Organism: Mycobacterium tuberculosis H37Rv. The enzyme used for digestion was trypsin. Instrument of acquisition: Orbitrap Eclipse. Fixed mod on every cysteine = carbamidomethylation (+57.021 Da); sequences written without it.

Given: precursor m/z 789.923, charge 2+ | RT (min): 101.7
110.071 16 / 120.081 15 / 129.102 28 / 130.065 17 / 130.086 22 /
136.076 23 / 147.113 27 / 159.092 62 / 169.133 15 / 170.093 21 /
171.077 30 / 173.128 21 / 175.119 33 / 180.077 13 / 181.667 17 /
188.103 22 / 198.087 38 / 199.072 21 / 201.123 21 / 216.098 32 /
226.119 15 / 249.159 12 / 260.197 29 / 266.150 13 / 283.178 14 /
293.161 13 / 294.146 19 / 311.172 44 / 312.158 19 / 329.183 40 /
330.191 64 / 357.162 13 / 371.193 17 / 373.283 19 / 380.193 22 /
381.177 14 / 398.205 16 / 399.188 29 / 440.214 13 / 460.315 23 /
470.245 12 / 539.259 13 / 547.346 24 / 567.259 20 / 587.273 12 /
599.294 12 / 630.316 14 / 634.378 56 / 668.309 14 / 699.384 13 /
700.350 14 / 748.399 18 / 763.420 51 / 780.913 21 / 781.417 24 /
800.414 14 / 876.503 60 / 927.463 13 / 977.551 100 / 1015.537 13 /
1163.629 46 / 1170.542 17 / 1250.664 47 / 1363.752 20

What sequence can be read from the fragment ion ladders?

At charge 2+, a precursor m/z of 789.923 gives a neutral mass of 1577.831 Da.

Reading from the C-terminal end, the y series starts at water plus a proton (19.018):
y1 147.113: +128.095 = K
y2 260.197: +113.084 = L/I
y3 373.283: +113.086 = L/I
y4 460.315: +87.032 = S
y5 547.346: +87.031 = S
y6 634.378: +87.032 = S
y7 763.420: +129.042 = E
y8 876.503: +113.083 = L/I
y9 977.551: +101.048 = T
y10 1163.629: +186.078 = W
y11 1250.664: +87.035 = S
y12 1363.752: +113.088 = L/I
Remainder from the last y ion to MH+: 215.09 = possibly N + T, or Q + S (order not shown)

b series, read from the N-terminus, starting from a proton (1.007):
b2 216.098: +215.091 = possibly N + T, or Q + S (order not shown)
b3 329.183: +113.085 = L/I

Combined: [215.091 Da]LSWTLESSSLLK. These steps give only the mass of each gap. L = Leu or Ile.

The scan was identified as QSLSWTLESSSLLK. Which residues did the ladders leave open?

QS weighs 215.091, for the gap of 215.091.
Whole peptide: calculated 1577.830 Da, measured 1577.831.

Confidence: firm
Ions assigned: [(129.102, "y1-H2O"), (130.086, "y1-NH3"), (147.113, "y1"), (159.092, "imm(W)"), (173.128, "int SL-CO"), (188.103, "a2"), (198.087, "b2-H2O"), (199.072, "b2-NH3"), (201.123, "int SL"), (216.098, "b2"), (260.197, "y2"), (311.172, "b3-H2O"), (312.158, "b3-NH3"), (329.183, "b3"), (373.283, "y3"), (398.205, "b4-H2O"), (399.188, "b4-NH3"), (460.315, "y4"), (547.346, "y5"), (634.378, "y6"), (763.420, "y7"), (780.913, "precursor-H2O 2+"), (781.417, "precursor-NH3 2+"), (876.503, "y8"), (927.463, "b8-H2O"), (977.551, "y9"), (1163.629, "y10"), (1250.664, "y11"), (1363.752, "y12")]